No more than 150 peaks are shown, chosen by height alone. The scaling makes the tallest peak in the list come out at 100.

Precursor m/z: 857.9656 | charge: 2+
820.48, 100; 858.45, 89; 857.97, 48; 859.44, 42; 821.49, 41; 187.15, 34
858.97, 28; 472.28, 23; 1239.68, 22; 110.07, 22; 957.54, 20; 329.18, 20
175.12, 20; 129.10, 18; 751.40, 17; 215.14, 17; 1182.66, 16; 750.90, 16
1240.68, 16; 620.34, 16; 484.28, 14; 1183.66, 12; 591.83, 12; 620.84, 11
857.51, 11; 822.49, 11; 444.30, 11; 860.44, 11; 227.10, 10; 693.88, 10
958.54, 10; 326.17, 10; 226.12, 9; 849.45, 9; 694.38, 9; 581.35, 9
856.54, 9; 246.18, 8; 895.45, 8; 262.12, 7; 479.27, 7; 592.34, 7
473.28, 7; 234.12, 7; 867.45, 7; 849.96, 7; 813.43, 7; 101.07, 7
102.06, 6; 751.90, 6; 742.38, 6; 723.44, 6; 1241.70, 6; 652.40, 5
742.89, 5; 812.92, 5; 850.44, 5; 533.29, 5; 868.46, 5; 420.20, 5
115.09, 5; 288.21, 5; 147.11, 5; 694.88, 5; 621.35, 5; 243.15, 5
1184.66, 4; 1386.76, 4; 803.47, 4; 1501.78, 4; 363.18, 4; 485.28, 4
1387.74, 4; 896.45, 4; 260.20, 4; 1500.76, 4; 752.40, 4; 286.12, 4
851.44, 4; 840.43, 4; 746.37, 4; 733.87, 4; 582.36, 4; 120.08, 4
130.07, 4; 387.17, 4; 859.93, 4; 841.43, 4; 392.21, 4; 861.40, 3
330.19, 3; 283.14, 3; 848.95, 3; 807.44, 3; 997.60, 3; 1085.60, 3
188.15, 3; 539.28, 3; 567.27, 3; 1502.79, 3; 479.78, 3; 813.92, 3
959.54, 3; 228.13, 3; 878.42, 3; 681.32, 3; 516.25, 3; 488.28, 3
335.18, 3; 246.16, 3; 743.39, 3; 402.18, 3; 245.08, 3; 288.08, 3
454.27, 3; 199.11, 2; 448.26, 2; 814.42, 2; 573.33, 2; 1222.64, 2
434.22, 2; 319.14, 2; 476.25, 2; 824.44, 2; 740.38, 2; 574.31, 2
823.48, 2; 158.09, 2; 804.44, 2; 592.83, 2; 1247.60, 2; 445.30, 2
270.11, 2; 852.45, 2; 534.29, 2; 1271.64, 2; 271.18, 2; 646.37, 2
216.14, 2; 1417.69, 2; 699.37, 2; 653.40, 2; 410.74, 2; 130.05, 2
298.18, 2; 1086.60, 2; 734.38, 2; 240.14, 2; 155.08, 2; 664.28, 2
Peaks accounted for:
101.07: imm(Q)
110.07: imm(H)
120.08: imm(F)
155.08: internal GP
158.09: y1-NH3
175.12: y1
187.15: a2
188.15: a2 isotope
215.14: b2
216.14: b2 isotope
226.12: internal PQ
228.13: internal IN
234.12: internal NF-CO
240.14: internal PAA
262.12: internal NF
271.18: y2-NH3
283.14: internal GPQ
288.21: y2
319.14: internal NFG
329.18: b3
330.19: b3 isotope
363.18: internal PQH
410.74: y8++
434.22: internal QHPA
444.30: y4
445.30: y4 isotope
448.26: a4
476.25: b4
479.27: y9++
479.78: y9++ isotope
533.29: internal PAAHGV
534.29: internal PAAHGV isotope
581.35: y5
582.36: y5 isotope
591.83: y11++
592.34: y11++ isotope
620.34: y12++
620.84: y12++ isotope
621.35: y12++ 2nd isotope
652.40: y6
653.40: y6 isotope
693.88: y13++
694.38: y13++ isotope
694.88: y13++ 2nd isotope
740.38: b7-H2O
742.38: y14-NH3++
742.89: y14-NH3++ isotope
743.39: y14-NH3++ 2nd isotope
750.90: y14++
751.40: y14++ isotope
751.90: y14++ 2nd isotope
752.40: y14++ 3rd isotope
807.44: y15++
820.48: y8
821.49: y8 isotope
822.49: y8 2nd isotope
848.95: p-H2O++
849.45: p-NH3++
849.96: p-NH3++ isotope
857.97: p++
867.45: a8
868.46: a8 isotope
878.42: b8-NH3
895.45: b8
896.45: b8 isotope
957.54: y9
958.54: y9 isotope
959.54: y9 2nd isotope
1085.60: y10
1086.60: y10 isotope
1182.66: y11
1183.66: y11 isotope
1184.66: y11 2nd isotope
1222.64: y12-NH3
1239.68: y12
1240.68: y12 isotope
1271.64: b12
Best match: TINFGPQHPAAHGVLR
Certainty: 0.99
Mods: none
Formula: C77H119N25O20
Precursor error: +6.0 ppm
Share of listed intensity explained: 60%
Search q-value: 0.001
Termini: one end was not made by the enzyme

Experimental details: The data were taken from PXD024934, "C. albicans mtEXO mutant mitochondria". The sample was taken from Candida albicans. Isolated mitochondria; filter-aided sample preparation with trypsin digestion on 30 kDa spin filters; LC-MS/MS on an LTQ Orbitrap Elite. Sample details: material: isolated mitochondria; extract: FASP trypsin digest. Proteins were subjected to digestion with trypsin. Instrument: LTQ Orbitrap Elite, HCD.